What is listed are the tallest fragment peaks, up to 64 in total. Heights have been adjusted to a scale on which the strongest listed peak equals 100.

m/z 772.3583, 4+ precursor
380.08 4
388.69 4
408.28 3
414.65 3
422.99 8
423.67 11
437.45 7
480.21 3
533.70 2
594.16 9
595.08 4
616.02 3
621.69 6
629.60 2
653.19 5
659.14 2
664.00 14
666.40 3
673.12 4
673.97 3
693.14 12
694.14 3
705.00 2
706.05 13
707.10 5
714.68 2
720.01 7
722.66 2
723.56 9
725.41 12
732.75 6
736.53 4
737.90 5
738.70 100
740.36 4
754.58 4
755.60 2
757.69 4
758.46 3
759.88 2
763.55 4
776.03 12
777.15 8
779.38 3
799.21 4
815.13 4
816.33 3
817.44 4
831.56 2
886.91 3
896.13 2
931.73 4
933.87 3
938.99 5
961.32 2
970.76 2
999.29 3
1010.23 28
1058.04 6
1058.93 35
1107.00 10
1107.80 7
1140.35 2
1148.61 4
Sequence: [+229.1629]-SYNVT[+79.9663]PPPIEESHPYFHEIYSDR
P(correct): 0.98
Modified residues: a TMT 6/10/11-plex tag on the N-terminus and phosphorylation on T5; Monoisotopic mass: 3085.4062 Da; Error: -0.7 ppm; Share of listed intensity explained: 54%; Bonds covered: 9 of 22; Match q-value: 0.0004; Protein's organism: Mus musculus; Precursor neutral mass: 3085.404 Da; Residues whose order the peaks leave open: S1-Y2, P8-E11, S12-H13, P14-E18, I19-R23
Peak assignments: 653.19 (y5), 664.00 (y10++), 776.03 (y12++), 1010.23 (y16++), 1058.93 (y17++), 706.05 (y17+++), 1107.00 (y18++), 738.70 (y18+++), 480.21 (b2), 594.16 (b3), 693.14 (b4), 595.08 (b3 iso1), 694.14 (b4 iso1)

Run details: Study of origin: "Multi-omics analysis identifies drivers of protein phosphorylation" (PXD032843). Sample: Mus musculus. Sample conditions: strain: Collaborative Cross strains (mixed in multiplex); material: liver; treatment: fasted 6 hours; extract: Fe-NTA phosphopeptide enrichment; multiplexed samples: male and female mice of 58 Collaborative Cross strains plus pooled reference. Proteins were subjected to digestion with trypsin. Fragmentation = CID. Fragment masses are of low resolution, good to about 0.5 m/z.